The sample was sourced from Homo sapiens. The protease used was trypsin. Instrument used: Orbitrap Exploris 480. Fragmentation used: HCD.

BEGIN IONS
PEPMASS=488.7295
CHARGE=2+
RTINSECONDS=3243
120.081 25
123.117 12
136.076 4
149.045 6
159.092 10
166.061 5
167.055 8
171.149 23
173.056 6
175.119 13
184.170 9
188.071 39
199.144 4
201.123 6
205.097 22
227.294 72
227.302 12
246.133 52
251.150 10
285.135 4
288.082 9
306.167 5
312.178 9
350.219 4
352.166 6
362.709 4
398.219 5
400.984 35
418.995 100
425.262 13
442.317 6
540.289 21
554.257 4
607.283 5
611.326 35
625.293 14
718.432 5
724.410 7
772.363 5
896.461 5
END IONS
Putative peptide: EHSSLAFW
ID confidence: 0.55
What each peak is:
mz,ion
120.081,imm F
205.097,y1
625.293,b6
159.092,imm W
352.166,y2
772.363,b7
607.283,b6-H2O
554.257,b5